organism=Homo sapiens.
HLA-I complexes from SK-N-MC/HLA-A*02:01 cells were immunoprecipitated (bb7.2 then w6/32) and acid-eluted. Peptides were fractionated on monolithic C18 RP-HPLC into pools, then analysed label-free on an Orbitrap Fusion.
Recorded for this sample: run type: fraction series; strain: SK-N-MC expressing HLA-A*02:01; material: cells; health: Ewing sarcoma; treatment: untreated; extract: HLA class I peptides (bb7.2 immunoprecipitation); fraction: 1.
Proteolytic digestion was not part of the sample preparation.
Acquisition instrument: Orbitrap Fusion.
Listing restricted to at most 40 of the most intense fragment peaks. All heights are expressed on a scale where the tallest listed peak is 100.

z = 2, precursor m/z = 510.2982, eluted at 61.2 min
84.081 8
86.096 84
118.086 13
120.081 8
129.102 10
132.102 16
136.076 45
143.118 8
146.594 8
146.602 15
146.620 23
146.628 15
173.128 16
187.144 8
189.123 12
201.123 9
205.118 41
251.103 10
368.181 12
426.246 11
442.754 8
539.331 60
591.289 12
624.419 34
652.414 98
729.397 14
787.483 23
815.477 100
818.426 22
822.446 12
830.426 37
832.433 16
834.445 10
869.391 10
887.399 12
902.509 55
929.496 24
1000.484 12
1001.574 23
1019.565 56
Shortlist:
1. RTPAIIYSV - 99%
Formula: C47H78N12O13
Intensity explained: 59%
Bond coverage: 5 of 8
Taxon: Homo sapiens
Order taken from the database: R1-A4
Fragment matches: immonium L/I 86.096, y1 118.086, immonium Y 136.076, y2 205.118, int. YS 251.103, y3 368.181, b4 426.246, b8-18^2 442.754, b5 539.331, a6 624.419, b6 652.414, a7 787.483, b7 815.477, b8 902.509